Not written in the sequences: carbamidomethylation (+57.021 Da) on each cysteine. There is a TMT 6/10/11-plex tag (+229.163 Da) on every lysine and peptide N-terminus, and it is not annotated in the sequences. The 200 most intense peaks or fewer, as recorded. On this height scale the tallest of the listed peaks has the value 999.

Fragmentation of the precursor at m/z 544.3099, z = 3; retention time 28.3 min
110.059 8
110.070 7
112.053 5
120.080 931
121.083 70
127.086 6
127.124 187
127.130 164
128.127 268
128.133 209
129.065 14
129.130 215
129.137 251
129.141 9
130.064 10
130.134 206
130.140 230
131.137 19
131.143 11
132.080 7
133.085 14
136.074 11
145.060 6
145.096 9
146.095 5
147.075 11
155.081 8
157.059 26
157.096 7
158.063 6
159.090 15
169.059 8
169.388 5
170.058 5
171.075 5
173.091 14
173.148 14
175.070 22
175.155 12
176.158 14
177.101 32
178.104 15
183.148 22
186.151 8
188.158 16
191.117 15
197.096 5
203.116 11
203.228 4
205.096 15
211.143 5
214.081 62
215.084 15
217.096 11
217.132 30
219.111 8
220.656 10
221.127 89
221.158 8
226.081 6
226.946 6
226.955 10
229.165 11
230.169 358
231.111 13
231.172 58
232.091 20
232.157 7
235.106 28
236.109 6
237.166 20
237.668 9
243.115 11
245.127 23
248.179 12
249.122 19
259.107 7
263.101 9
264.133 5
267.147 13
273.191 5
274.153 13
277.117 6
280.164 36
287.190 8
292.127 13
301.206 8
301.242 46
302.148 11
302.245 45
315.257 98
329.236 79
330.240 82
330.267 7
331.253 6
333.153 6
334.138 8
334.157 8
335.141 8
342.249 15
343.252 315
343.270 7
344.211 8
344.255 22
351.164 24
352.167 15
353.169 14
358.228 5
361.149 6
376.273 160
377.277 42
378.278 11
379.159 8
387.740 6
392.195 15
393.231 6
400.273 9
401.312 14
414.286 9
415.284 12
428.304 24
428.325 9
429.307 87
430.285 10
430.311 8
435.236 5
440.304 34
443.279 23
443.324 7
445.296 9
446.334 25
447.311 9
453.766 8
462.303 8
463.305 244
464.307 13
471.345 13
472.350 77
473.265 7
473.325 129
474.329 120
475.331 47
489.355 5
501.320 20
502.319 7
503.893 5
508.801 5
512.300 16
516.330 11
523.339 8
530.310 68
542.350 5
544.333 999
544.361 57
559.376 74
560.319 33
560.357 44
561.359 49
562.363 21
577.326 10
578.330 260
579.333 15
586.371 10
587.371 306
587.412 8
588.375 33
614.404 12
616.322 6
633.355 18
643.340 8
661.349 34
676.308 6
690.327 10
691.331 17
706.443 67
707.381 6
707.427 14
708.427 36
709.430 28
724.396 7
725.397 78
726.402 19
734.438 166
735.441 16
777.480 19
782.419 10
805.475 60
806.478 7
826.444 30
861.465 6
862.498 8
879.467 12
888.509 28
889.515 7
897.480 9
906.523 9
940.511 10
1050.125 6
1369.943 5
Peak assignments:
- 120.080: imm F
- 121.083: imm F isotope
- 127.124: reporter ion
- 127.130: reporter ion
- 128.127: reporter ion
- 128.133: reporter ion
- 129.130: reporter ion
- 129.137: reporter ion
- 129.141: reporter ion
- 130.134: reporter ion
- 130.140: reporter ion
- 131.137: reporter ion
- 131.143: reporter ion
- 145.096: int AT-CO
- 155.081: int AT-H2O
- 173.091: int AT
- 191.117: int FA-CO
- 217.132: int PF-CO
- 219.111: int FA
- 221.127: int TF-CO
- 230.169: whole tag
- 231.111: int TF-H2O
- 231.172: whole tag isotope
- 232.157: y2++
- 235.106: int FD-CO
- 236.109: int FD-CO isotope
- 245.127: int PF
- 249.122: int TF
- 263.101: int FD
- 315.257: a1+
- 343.252: b1+
- 344.255: b1+ isotope
- 376.273: y1+
- 377.277: y1+ isotope
- 378.278: y1+ 2nd isotope
- 392.195: int PFF
- 440.304: b2+
- 445.296: y2-H2O+
- 463.305: y2+
- 464.307: y2+ isotope
- 559.376: a3+
- 560.319: y3-H2O+
- 578.330: y3+
- 579.333: y3+ isotope
- 587.371: b3+
- 588.375: b3+ isotope
- 706.443: a4+
- 707.381: y4-H2O+
- 725.397: y4+
- 726.402: y4+ isotope
- 734.438: b4+
- 735.441: b4+ isotope
- 777.480: a5+
- 805.475: b5+
- 806.478: b5+ isotope
- 826.444: y5+
- 879.467: y6-H2O+
- 888.509: b6-H2O+
- 889.515: b6-H2O+ isotope
- 897.480: y6+
- 906.523: b6+
ID: IPFFATFDSK (confident, 99%)
Modifications: only the fixed ones
Formula: C74[13C]8H121N13[15N]2O19
Calculated monoisotopic mass: 1629.9172 Da
Error: -5.7 ppm
Share of listed intensity explained: 63%
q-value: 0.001
Peptide ends: one end was not made by the enzyme
Residues whose order the peaks leave open: none

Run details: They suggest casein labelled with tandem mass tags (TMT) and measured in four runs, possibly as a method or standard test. The digestion used trypsin. Acquired with HCD fragmentation.